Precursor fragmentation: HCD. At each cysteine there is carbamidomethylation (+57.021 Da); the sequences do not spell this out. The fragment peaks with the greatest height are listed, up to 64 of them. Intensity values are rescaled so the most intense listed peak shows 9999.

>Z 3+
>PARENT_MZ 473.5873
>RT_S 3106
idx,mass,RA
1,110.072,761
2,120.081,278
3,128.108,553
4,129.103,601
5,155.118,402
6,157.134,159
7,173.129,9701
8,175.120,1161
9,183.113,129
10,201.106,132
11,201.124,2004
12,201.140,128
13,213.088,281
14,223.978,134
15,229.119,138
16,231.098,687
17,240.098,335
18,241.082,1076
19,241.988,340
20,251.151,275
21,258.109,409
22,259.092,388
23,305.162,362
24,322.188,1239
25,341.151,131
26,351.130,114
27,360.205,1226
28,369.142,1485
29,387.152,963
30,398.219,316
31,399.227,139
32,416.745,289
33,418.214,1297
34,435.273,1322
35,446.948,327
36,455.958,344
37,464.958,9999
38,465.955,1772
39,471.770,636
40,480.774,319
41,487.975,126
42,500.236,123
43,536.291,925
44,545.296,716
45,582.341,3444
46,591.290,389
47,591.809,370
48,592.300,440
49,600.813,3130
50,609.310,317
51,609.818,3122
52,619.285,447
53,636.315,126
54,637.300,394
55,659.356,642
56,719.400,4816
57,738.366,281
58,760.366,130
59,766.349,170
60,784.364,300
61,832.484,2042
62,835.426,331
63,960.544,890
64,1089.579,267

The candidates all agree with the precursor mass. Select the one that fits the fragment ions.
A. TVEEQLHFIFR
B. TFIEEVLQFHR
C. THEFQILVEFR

Choose A, TVEEQLHFIFR. Tally of matched b and y ions: 15 for A, 2 for B and 3 for C.

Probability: 0.99
What each peak is: y1 +R (175.120) | y2 +F (322.188) | y3 +I (435.273) | y4 +F (582.341) | y5 +H (719.400) | y5 2+ (360.205) | y6 +L (832.484) | y6 2+ (416.745) | y7 +Q (960.544) | y7 2+ (480.774) | y8 +E (1089.579) | y8 2+ (545.296) | y9 2+ +E (609.818) | y10 2+ +V (659.356) | b2 +TV (201.124) | y2-NH3 (305.162) | y8-H2O 2+ (536.291) | y9-H2O 2+ (600.813) | b2-H2O (183.113) | a2 (173.129) | VE internal (229.119) | EE-CO internal (231.098) | EQ-H2O internal (240.098) | EE-H2O internal (241.082) | LH internal (251.151) | EQ internal (258.109) | EE internal (259.092) | EEQ-H2O internal (369.142) | EEQ internal (387.152) | LHF internal (398.219) | EEQL internal (500.236) | immonium H (110.072) | immonium F (120.081)